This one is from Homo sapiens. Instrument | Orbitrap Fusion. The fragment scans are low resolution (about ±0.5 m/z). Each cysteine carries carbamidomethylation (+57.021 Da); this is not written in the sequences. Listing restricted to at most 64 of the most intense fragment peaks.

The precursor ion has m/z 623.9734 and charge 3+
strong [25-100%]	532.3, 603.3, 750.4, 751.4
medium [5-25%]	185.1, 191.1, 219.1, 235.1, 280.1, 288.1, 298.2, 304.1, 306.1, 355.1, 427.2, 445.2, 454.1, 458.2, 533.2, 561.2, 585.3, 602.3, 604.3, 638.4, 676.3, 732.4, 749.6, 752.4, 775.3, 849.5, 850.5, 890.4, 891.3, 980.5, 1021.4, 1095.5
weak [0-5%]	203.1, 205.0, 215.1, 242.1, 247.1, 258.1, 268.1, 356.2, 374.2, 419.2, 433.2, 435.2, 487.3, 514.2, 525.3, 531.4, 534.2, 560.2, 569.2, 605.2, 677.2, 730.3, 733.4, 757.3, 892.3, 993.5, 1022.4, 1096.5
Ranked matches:
1) FGVEQDVDMVFASFIR[Label:13C(6)15N(4)]	99%
Elemental formula: C79[13C]6H126N16[15N]4O25S; Precursor error: -1.2 ppm; Bonds covered: 13 of 15; Source protein: Pyruvate kinase PKM (PKM, P14618); Residues: 231-246; Species: Homo sapiens; Measured neutral mass: 1868.898 Da
Fragment matches: 185.1 y1 | 298.2 y2 | 445.2 y3 | 532.3 y4 | 603.3 y5 | 750.4 y6 | 849.5 y7 | 980.5 y8 | 1095.5 y9 | 205.0 b2 | 304.1 b3 | 433.2 b4 | 676.3 b6 | 775.3 b7 | 890.4 b8 | 1021.4 b9 | 280.1 y2-H2O | 514.2 y4-H2O | 585.3 y5-H2O | 732.4 y6-H2O | 757.3 b7-H2O | 561.2 b5 or b10 2+ | 604.3 y5 M+1 | 677.2 b6 M+1 | 751.4 y6 M+1 | 850.5 y7 M+1 | 891.3 b8 M+1 | 1022.4 b9 M+1 | 1096.5 y9 M+1